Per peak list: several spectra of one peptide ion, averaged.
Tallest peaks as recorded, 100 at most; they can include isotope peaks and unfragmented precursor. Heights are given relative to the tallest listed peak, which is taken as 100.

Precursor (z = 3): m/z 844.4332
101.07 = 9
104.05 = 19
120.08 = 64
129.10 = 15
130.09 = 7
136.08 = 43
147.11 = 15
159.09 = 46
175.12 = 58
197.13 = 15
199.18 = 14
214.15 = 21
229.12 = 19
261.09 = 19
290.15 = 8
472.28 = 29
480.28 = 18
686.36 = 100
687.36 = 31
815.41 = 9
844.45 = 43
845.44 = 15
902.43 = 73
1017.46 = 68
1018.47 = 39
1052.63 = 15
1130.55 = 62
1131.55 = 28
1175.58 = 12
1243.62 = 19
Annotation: y1 (175.12), y2 (290.15), y5 (686.36), y6 (815.41), y7 (902.43), y8 (1017.46), y9 (1130.55), y10 (1243.62), b11 (1175.58), b5-NH3 (480.28), a1 (101.07), a2 (214.15), internal ID (229.12), imm M (104.05), imm F (120.08), imm W (159.09), y5 iso1 (687.36), y8 iso1 (1018.47), y9 iso1 (1131.55)
Proposed peptide: QILAAIFDMDGLLIDSEPLWDR
Estimated confidence: 0.90
Formula: C115H179N27O35S
Theoretical neutral mass: 2530.2778 Da
Intensity explained: 75%
Bond coverage: 9 of 21

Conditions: Species of origin: Escherichia coli. Spectra were acquired by HCD fragmentation.